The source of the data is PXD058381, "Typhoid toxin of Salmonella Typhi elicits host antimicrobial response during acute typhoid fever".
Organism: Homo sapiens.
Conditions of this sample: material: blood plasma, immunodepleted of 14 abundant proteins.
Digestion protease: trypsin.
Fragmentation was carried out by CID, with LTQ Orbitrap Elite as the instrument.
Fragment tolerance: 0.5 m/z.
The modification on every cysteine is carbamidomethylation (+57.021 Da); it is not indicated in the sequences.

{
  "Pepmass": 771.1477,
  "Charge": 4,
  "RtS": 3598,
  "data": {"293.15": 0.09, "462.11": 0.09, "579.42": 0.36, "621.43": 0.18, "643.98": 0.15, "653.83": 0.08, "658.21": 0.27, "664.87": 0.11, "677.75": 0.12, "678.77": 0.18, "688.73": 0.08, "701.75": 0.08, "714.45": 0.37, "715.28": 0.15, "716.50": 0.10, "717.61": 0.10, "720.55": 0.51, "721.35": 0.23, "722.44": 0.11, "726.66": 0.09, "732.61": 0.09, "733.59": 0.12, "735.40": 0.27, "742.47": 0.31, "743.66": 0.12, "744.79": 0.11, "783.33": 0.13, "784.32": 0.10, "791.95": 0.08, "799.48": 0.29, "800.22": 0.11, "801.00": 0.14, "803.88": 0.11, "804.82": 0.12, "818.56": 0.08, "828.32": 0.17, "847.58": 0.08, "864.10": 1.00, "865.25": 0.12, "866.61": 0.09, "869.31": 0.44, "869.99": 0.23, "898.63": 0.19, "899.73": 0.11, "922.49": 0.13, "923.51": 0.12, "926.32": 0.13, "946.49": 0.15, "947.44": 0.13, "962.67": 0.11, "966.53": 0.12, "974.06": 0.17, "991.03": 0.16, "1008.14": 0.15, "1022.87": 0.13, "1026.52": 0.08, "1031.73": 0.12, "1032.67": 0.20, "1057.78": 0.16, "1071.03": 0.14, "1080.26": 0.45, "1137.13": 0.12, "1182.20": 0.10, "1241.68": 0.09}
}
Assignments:
m/z 579.42: y11^2
m/z 714.45: y14^2
m/z 720.55: y21^3
m/z 742.47: b13^2
m/z 791.95: b14^2
m/z 799.48: y16^2
m/z 818.56: b15-H2O^2
m/z 864.10: y17^2
m/z 898.63: b17^2
m/z 922.49: b8
m/z 962.67: b18^2
m/z 974.06: y19^2
m/z 991.03: b19^2
m/z 1031.73: y20^2
m/z 1080.26: y21^2
m/z 1137.13: y22^2
Suggested sequence: IHILPSM(ox)NPDGYEVAAAQGPNKPGYLVGR with an M+1 precursor 90%
Chemical formula: C137H214N38O41S
Share of listed intensity explained: 40%
Cleavages seen: 11 of 28
From protein: Carboxypeptidase N catalytic chain (CPN1, P15169)
Species: Homo sapiens
Measured neutral mass: 3080.562 Da (M+1 peak)
Residues whose order the peaks leave open: I1-M7, G11-Y12, P20-R29